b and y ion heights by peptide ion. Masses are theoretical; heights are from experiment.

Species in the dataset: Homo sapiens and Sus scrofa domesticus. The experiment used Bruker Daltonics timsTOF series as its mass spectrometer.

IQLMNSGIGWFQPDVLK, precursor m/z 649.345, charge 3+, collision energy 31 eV
1) 350.205: 884 = y6^2
2) 355.234: 651 = b3
3) 359.265: 814 = y3
4) 423.740: 965 = y7^2
5) 486.274: 442 = b4
6) 545.290: 604 = y9^2
7) 571.345: 732 = y5
8) 600.317: 907 = b5
9) 630.343: 372 = y11^2
10) 687.349: 768 = b6
11) 699.404: 523 = y6
12) 744.371: 535 = b7
13) 846.472: 1000 = y7
14) 914.476: 709 = b9
15) 916.972: 616 = y16^2
16) 1032.551: 407 = y8
17) 1089.573: 477 = y9

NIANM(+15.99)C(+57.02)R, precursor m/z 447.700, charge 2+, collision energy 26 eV
1) 299.171: 312 = b3
2) 413.214: 295 = b4
3) 482.185: 317 = y3
4) 596.228: 481 = y4
5) 667.265: 1000 = y5
6) 780.349: 175 = y6

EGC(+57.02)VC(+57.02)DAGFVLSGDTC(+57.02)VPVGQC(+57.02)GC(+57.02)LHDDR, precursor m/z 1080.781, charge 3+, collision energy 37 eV
1) 609.243: 1000 = y10^2
2) 707.304: 756 = y12^2
3) 756.838: 628 = y13^2
4) 792.265: 782 = b7
5) 815.346: 846 = y6
6) 973.401: 769 = y17^2
7) 1016.917: 833 = y18^2
8) 1225.038: 256 = y22^2
9) 1318.070: 615 = y24^2
10) 1398.086: 641 = y25^2
11) 1413.600: 539 = y12

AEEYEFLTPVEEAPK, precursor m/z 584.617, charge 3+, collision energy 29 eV
1) 244.166: 570 = y2
2) 385.208: 275 = y7^2
3) 573.288: 451 = y5
4) 622.235: 218 = b5
5) 672.356: 444 = y6
6) 769.304: 584 = b6
7) 769.409: 1000 = y7
8) 840.904: 63 = y14^2
9) 870.457: 310 = y8
10) 882.388: 486 = b7

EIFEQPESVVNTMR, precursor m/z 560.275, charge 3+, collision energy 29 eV
1) 407.207: 372 = y3
2) 516.761: 512 = y9^2
3) 519.245: 558 = b4
4) 521.250: 1000 = y4
5) 620.318: 496 = y5
6) 647.304: 147 = b5
7) 719.387: 395 = y6
8) 806.419: 419 = y7
9) 960.431: 279 = b8
10) 1160.573: 744 = y10

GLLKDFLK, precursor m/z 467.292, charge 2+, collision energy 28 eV
1) 407.265: 427 = y3
2) 522.292: 747 = y4
3) 527.319: 464 = b5
4) 650.387: 1000 = y5
5) 674.387: 370 = b6
6) 763.471: 855 = y6
7) 787.471: 210 = b7

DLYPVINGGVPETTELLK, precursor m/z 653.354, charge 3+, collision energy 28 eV
1) 465.761: 1000 = y8^2
2) 489.234: 298 = b4
3) 515.295: 524 = y9^2
4) 588.303: 155 = b5
5) 704.419: 179 = y6
6) 783.940: 399 = y15^2
7) 929.473: 214 = b9
8) 930.514: 244 = y8
9) 1028.541: 280 = b10